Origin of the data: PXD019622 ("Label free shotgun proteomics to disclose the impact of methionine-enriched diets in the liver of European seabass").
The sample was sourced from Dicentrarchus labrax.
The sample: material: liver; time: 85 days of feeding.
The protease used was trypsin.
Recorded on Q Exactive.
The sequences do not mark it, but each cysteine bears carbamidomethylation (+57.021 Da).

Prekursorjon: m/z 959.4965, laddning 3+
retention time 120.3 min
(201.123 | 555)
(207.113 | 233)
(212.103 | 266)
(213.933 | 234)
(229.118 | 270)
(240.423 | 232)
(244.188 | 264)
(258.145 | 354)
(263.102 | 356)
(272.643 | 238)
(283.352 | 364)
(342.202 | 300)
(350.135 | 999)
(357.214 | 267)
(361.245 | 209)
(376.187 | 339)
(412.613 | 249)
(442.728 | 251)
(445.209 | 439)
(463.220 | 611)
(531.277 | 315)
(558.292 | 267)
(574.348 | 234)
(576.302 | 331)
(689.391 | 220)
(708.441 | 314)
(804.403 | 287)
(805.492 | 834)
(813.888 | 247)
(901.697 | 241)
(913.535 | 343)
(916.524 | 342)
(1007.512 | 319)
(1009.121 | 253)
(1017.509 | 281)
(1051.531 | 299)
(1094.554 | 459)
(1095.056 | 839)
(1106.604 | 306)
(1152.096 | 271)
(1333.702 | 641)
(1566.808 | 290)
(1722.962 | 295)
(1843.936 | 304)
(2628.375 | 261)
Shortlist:
* ISFDLLSSVALSGTNHEGDQPPHLTLK | probable
Molecular formula: C127H202N34O42 | Calculated monoisotopic mass: 2875.4716 Da | Explained intensity: 52% | Backbone bonds with an ion: 9 of 26 | Source protein: Electron transfer flavoprotein-ubiquinone oxidoreductase (etfdh, A0A8C4HPZ1) | Residues: 521-547 | Organism: Dicentrarchus labrax
Identified fragments:
(201.123 | 555) <b2>
(207.113 | 233) <unknown>
(212.103 | 266) <unknown>
(213.933 | 234) <unknown>
(229.118 | 270) <unknown>
(240.423 | 232) <unknown>
(244.188 | 264) <unknown>
(258.145 | 354) <internal-SVA>
(263.102 | 356) <unknown>
(272.643 | 238) <unknown>
(283.352 | 364) <unknown>
(342.202 | 300) <internal-DLL>
(350.135 | 999) <internal-SFD>
(357.214 | 267) <unknown>
(361.245 | 209) <y3>
(376.187 | 339) <internal-FDL>
(412.613 | 249) <unknown>
(442.728 | 251) <unknown>
(445.209 | 439) <b4-H2O>
(463.220 | 611) <b4>
(531.277 | 315) <unknown>
(558.292 | 267) <b5-H2O>
(574.348 | 234) <unknown>
(576.302 | 331) <b5>
(689.391 | 220) <b6>
(708.441 | 314) <y6>
(804.403 | 287) <unknown>
(805.492 | 834) <y7>
(813.888 | 247) <y15-NH3 2+>
(901.697 | 241) <unknown>
(913.535 | 343) <unknown>
(916.524 | 342) <y8-NH3>
(1007.512 | 319) <y19 2+>
(1009.121 | 253) <unknown>
(1017.509 | 281) <unknown>
(1051.531 | 299) <unknown>
(1094.554 | 459) <y21 2+>
(1095.056 | 839) <y21 2+ isotope>
(1106.604 | 306) <unknown>
(1152.096 | 271) <unknown>
(1333.702 | 641) <unknown>
(1566.808 | 290) <unknown>
(1722.962 | 295) <unknown>
(1843.936 | 304) <y17>
(2628.375 | 261) <unknown>